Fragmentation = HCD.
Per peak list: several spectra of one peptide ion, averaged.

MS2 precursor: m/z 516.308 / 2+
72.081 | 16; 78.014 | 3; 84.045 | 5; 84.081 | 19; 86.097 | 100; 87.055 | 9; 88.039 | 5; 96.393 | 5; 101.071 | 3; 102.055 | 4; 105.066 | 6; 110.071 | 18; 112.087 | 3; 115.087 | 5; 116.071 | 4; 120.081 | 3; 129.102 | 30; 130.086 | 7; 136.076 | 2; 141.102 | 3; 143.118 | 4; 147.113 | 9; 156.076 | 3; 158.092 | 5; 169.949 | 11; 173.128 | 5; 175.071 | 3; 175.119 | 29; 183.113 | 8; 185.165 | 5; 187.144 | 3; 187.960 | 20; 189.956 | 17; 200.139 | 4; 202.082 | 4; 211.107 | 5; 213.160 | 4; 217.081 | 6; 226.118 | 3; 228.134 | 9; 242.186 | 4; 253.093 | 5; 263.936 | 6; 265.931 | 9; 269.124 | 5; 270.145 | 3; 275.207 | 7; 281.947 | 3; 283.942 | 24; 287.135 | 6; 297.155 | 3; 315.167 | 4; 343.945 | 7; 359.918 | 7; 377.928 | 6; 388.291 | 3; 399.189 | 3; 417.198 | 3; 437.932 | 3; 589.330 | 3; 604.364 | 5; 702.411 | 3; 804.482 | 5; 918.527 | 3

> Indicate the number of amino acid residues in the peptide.
It contains 9 residues.

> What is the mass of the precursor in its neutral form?
Result 1030.601 Da; calc: (m/z − 1.00728) × 2.

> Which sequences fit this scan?
1. INSLSEIKK, probability 99%

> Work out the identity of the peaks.
* 84.045 = immonium E-H2O
* 84.081 = immonium K-NH3
* 86.097 = immonium L/I
* 87.055 = immonium N
* 102.055 = immonium E
* 129.102 = y1-H2O
* 130.086 = y1-NH3
* 147.113 = y1
* 200.139 = a2
* 211.107 = b2-NH3
* 228.134 = b2
* 275.207 = y2
* 297.155 = b3-H2O
* 315.167 = b3
* 388.291 = y3
* 417.198 = int(SLSE)
* 604.364 = y5
* 804.482 = y7
* 918.527 = y8